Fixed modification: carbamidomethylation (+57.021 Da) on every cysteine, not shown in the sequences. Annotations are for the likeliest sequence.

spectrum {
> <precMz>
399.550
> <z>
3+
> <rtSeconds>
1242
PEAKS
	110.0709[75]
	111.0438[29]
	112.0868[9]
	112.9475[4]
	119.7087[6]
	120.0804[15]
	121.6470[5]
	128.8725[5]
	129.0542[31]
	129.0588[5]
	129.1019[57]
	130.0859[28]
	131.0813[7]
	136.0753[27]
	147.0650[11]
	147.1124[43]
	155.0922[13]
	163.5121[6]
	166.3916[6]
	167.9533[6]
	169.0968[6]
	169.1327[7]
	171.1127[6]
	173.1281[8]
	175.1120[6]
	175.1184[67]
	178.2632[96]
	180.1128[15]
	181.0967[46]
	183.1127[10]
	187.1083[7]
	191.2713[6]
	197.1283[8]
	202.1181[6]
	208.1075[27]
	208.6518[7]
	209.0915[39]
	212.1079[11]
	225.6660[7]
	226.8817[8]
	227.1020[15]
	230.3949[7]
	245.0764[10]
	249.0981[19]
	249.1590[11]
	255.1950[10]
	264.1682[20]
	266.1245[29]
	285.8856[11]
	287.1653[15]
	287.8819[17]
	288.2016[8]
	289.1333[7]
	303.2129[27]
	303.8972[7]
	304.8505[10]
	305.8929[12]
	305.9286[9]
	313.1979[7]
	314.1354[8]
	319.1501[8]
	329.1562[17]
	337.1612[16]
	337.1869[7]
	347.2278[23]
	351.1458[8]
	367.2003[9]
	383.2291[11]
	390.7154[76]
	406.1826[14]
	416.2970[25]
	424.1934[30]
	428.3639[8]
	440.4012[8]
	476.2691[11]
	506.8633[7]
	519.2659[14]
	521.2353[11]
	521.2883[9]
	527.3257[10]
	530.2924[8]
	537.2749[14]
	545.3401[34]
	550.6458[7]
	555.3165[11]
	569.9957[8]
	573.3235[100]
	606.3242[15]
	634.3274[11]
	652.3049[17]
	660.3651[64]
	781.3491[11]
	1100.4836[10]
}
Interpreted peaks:
- immonium H, 110.0709
- y1, 175.1184
- y5, 660.3651
- y4, 545.3401
- b4, 424.1934
- b2, 266.1245
- y2, 303.2129
- y3, 416.2970
- y4-H2O²⁺, 264.1682
- b2-NH3, 249.0981
- b6, 652.3049
- b3, 337.1612
- b5-H2O, 519.2659
- b5, 537.2749
- b4-H2O, 406.1826
- b7, 781.3491
- y4-H2O, 527.3257
- y9-H2O²⁺, 521.2883
- immonium R-NH3, 112.0868
- y9²⁺, 530.2924
- b3-H2O, 319.1501
- y3²⁺, 208.6518
Top hit: HQASIN[+0.9840]ELKR (almost certain)
PTMs: deamidation on N6; Share of listed intensity explained: 31%; Cleavages seen: 9 of 9

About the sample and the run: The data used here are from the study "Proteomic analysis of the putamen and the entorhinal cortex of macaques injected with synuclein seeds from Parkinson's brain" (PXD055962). Protein digestion was performed with trypsin. The fragmentation method was HCD, and the measurements were made on Orbitrap Fusion Lumos.